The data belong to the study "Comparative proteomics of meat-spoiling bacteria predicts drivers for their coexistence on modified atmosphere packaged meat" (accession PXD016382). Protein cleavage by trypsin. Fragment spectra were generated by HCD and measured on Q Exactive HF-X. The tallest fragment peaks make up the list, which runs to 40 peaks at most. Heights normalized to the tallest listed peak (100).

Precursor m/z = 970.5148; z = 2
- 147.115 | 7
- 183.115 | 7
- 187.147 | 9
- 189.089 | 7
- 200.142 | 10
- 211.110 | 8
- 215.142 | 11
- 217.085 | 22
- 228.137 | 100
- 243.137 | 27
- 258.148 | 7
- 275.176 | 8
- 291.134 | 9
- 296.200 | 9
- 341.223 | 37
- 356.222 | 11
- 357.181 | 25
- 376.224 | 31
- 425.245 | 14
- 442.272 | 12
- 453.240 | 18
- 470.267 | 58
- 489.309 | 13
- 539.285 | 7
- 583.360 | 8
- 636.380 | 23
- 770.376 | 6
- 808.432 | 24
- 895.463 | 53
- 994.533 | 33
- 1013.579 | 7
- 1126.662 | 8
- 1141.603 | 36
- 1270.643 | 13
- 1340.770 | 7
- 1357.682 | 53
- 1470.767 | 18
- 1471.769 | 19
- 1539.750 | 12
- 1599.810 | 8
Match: LNLEISEFVSGDFLTQK
Estimated confidence: high
Elemental formula: C88H138N20O29; Monoisotopic mass: 1938.9939 Da; Precursor mass error: +10.9 ppm; Intensity explained: 88%; Backbone bonds with an ion: 14 of 16
Identified fragments:
- 147.115 | 7 [y1+]
- 183.115 | 7 [?]
- 187.147 | 9 [internal LT-CO]
- 189.089 | 7 [internal SE-CO]
- 200.142 | 10 [a2+]
- 211.110 | 8 [b2-NH3+]
- 215.142 | 11 [internal LT]
- 217.085 | 22 [internal SE]
- 228.137 | 100 [b2+]
- 243.137 | 27 [internal LE]
- 258.148 | 7 [y2-NH3+]
- 275.176 | 8 [y2+]
- 291.134 | 9 [?]
- 296.200 | 9 [?]
- 341.223 | 37 [b3+]
- 356.222 | 11 [internal LEI]
- 357.181 | 25 [internal NLE]
- 376.224 | 31 [y3+]
- 425.245 | 14 [?]
- 442.272 | 12 [a4+]
- 453.240 | 18 [b4-NH3+]
- 470.267 | 58 [b4+]
- 489.309 | 13 [y4+]
- 539.285 | 7 [?]
- 583.360 | 8 [?]
- 636.380 | 23 [y5+]
- 770.376 | 6 [?]
- 808.432 | 24 [y7+]
- 895.463 | 53 [y8+]
- 994.533 | 33 [y9+]
- 1013.579 | 7 [?]
- 1126.662 | 8 [?]
- 1141.603 | 36 [y10+]
- 1270.643 | 13 [y11+]
- 1340.770 | 7 [?]
- 1357.682 | 53 [y12+]
- 1470.767 | 18 [y13+]
- 1471.769 | 19 [y13+ isotope]
- 1539.750 | 12 [?]
- 1599.810 | 8 [y14+]